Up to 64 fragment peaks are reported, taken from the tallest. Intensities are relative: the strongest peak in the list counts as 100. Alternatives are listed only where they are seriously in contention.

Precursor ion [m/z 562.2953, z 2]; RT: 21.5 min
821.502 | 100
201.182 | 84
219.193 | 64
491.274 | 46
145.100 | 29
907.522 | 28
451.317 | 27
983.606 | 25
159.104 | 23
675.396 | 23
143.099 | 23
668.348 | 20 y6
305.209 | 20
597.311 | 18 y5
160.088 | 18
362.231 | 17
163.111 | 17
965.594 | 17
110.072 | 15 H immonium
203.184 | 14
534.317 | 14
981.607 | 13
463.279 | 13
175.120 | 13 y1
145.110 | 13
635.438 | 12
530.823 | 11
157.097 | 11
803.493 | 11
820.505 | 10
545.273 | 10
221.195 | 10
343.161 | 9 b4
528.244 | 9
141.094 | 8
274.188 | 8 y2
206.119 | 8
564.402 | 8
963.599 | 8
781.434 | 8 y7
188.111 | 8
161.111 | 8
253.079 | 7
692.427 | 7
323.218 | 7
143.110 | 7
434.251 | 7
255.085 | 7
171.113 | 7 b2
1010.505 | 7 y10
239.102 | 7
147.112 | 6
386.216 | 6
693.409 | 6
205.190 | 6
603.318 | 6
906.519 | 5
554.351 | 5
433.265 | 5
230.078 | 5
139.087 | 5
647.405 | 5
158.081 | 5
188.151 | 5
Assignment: LGGDLAGHEVR
Reliability: high
Molecular formula: C47H78N16O16
Mass error: -1.9 ppm
Share of listed intensity explained: 11%
Taxon: Penaeus vannamei
Neutral mass: 1122.576 Da
Stretches of unproven order: G3-D4, G7-E9

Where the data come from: The sample analysed here came from Penaeus vannamei. Sample details: material: hepatopancreas; treatment: white spot syndrome virus infection; time: 12 h post infection. The proteins had been digested by trypsin. These spectra were measured on Q Exactive HF.